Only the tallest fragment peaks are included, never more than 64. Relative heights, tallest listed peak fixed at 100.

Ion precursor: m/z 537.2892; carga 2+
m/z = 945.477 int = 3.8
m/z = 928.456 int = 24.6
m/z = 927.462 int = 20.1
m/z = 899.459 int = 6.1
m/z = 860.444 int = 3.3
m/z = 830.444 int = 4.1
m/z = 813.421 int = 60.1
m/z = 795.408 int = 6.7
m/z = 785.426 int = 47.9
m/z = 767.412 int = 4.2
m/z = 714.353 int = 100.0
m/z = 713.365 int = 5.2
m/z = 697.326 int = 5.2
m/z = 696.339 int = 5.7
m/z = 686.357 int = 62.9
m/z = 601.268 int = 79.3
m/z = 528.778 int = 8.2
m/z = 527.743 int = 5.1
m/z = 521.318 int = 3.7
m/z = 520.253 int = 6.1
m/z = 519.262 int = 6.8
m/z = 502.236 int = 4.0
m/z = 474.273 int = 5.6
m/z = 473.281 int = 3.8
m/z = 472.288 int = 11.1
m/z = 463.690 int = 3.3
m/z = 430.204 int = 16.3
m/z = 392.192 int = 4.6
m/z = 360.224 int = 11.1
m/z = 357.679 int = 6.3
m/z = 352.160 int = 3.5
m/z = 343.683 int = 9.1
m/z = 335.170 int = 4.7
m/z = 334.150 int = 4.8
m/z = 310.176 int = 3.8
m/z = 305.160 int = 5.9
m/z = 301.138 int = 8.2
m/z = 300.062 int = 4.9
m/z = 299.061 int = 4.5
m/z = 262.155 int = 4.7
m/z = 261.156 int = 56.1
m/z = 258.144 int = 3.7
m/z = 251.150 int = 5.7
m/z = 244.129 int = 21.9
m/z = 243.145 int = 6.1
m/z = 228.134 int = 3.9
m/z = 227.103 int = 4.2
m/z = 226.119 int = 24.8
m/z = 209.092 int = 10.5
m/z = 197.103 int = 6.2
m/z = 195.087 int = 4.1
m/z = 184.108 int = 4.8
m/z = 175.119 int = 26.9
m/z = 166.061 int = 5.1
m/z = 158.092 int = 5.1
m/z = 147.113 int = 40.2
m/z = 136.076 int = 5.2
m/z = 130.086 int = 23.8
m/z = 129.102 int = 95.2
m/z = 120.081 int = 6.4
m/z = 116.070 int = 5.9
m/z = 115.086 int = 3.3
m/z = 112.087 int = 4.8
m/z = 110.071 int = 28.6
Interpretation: GRTDGNIVNK
Confidence in the match: 99%
Modified residues: none
Molecular formula: C43H76N16O16
Theoretical neutral mass: 1072.5625 Da
Precursor error: +1.2 ppm
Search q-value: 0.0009
Order taken from the database: G1-R2, T3-D4, G5-N6
Peaks accounted for:
714.353  b7
129.102  y1-H2O
601.268  b6
686.357  a7
813.421  b8
261.156  y2
785.426  a8
147.113  y1
130.086  y1-NH3
244.129  y2-NH3
927.462  b9
430.204  b4
360.224  y3
301.138  b6(2+)
528.778  precursor-NH3(2+)
795.408  b8-H2O
357.679  b7(2+)
197.103  b2-NH3
243.145  y2-H2O
696.339  b7-H2O
697.326  b7-NH3
112.087  Imm-R-NH3
228.134  NI internal
860.444  y8

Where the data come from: The proteins had been digested by trypsin. Fragment spectra were generated by HCD and measured on Orbitrap Exploris 480.